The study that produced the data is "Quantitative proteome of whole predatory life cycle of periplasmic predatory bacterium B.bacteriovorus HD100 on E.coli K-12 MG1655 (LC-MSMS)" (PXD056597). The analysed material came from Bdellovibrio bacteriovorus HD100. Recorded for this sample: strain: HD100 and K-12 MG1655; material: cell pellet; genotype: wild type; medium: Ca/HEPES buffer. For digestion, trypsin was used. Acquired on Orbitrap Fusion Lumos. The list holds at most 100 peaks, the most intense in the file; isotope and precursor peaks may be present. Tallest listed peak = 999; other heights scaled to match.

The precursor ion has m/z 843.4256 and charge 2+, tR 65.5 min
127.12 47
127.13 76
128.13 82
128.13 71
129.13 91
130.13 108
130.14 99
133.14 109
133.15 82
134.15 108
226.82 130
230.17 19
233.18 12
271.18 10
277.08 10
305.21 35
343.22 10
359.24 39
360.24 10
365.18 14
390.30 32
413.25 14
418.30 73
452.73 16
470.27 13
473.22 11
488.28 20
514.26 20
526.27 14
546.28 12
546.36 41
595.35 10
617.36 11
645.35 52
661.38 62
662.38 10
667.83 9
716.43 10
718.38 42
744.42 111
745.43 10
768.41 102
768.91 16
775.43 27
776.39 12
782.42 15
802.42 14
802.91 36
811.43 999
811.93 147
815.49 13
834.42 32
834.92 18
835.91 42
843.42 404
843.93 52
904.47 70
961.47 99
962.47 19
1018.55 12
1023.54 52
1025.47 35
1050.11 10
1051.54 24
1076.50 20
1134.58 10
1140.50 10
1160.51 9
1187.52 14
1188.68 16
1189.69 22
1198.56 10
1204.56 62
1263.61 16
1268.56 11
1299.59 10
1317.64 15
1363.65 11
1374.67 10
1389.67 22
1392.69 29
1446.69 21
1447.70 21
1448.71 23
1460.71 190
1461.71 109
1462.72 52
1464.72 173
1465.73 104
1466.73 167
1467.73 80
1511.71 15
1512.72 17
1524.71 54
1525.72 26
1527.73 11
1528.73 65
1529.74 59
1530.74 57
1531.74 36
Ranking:
1. [TMTpro]-LQDNEFM[Oxidation]EALR	highly likely
Mass error: -2.9 ppm
Protein: Serine protein kinase (prkA, Q6MR70)
Protein's organism: Bdellovibrio bacteriovorus
What each peak is: {"359.24": "y3+", "488.28": "y4+", "1025.47": "y8+", "1140.50": "y9+", "1268.56": "y10+", "418.30": "b1+", "546.36": "b2+", "661.38": "b3+", "775.43": "b4+", "904.47": "b5+", "1051.54": "b6+", "1198.56": "b7+", "271.18": "y2-NH3+", "470.27": "y4-H2O+", "718.38": "y6-CH4SO+", "961.47": "y8-CH4SO+", "1076.50": "y9-CH4SO+", "1204.56": "y10-CH4SO+", "1134.58": "b7-CH4SO+", "1263.61": "b8-CH4SO+", "390.30": "a1+", "1023.54": "a6+", "811.43": "precursor-CH4SO++", "834.42": "precursor-H2O++", "843.42": "precursor++", "305.21": "tag ion", "127.12": "reporter ion", "127.13": "reporter ion", "128.13": "reporter ion", "128.13": "reporter ion", "129.13": "reporter ion", "130.13": "reporter ion", "130.14": "reporter ion", "133.14": "reporter ion", "133.15": "reporter ion", "134.15": "reporter ion", "360.24": "y3+ isotope", "662.38": "b3+ isotope", "811.93": "precursor-CH4SO++ isotope", "843.93": "precursor++ isotope", "962.47": "y8-CH4SO+ isotope"}